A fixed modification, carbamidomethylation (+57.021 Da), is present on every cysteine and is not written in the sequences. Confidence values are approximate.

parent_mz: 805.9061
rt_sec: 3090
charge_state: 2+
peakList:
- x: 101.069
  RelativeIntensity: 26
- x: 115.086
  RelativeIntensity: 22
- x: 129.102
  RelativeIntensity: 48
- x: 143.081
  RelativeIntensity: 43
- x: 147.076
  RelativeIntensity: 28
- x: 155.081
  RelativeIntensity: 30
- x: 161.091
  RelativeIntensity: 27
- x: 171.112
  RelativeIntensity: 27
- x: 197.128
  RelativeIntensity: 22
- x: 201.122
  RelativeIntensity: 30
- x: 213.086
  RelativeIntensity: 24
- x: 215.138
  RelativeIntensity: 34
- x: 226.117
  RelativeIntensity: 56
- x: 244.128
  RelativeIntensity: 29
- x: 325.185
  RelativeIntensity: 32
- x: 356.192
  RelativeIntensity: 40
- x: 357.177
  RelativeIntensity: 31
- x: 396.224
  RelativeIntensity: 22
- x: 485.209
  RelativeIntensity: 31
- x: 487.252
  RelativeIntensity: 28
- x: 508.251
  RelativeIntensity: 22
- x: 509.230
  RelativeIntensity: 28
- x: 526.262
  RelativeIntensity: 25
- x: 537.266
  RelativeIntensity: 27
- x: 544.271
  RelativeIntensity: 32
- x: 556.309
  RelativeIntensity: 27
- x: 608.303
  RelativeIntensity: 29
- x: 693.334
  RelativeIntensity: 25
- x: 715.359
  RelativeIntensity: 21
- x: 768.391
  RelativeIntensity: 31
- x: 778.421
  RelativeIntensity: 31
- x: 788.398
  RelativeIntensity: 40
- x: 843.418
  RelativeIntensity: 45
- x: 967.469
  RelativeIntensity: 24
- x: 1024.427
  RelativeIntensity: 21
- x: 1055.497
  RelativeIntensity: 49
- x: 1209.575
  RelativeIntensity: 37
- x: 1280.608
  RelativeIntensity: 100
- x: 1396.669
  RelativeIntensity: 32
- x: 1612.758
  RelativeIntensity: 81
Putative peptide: ISSAQLDQPDPGAVAAA, 99%
PTMs: none
Elemental formula: C68H111N19O26
Theoretical neutral mass: 1609.7948 Da
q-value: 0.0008
Assignments: b13 = 1280.608, PGA internal = 226.117, b10 = 1055.497, b8 = 843.418, y2-H2O = 143.081, b12 = 1209.575, PGAV internal = 325.185, y9 = 768.391, QLD internal = 357.177, b2 = 201.122, b5 = 487.252, y7 = 556.309, PDPGAV internal = 537.266, y2 = 161.091, PGAVA internal = 396.224, b7 = 715.359

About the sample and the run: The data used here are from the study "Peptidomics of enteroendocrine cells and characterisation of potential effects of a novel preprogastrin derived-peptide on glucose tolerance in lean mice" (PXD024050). Species of origin: Mus musculus. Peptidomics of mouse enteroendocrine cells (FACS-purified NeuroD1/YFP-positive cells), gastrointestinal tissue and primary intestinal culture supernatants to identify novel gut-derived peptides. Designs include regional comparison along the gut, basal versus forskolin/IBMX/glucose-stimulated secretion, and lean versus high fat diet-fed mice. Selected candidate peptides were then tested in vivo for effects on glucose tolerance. Protease: none. MS used: Q Exactive.